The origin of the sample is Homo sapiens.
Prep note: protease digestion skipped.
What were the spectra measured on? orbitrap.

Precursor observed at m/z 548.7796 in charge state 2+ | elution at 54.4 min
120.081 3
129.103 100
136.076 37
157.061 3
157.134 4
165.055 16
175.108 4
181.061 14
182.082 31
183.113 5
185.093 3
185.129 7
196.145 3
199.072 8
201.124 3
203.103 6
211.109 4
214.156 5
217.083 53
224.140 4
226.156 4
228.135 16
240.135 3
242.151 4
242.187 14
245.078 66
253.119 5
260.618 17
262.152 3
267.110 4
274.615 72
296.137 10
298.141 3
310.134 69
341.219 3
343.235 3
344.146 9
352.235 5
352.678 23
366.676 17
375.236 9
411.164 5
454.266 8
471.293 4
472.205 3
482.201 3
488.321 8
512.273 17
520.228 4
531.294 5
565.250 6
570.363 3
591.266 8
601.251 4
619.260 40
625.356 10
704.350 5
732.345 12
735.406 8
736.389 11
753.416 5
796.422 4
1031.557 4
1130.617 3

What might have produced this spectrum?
{"DEVQLKTTY": 0.99}

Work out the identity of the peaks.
{"Imm-Y": 136.076, "y1": 182.082, "a2": 217.083, "b2": 245.078, "int VQL": 341.219, "int LKT": 343.235, "b3": 344.146, "int QLKT": 471.293, "b4": 472.205, "y4": 512.273, "y5": 625.356, "y6-H2O": 735.406, "y6-NH3": 736.389, "y6": 753.416, "b7-H2O": 796.422}

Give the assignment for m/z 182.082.
The ion observed at m/z 182.082 is y1. It represents the last residue (Y), charge 1+.

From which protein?
Palmitoyltransferase ZDHHC5 (ZDHHC5, Q9C0B5), residues 662 to 670.

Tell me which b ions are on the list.
b2, b3 and b4.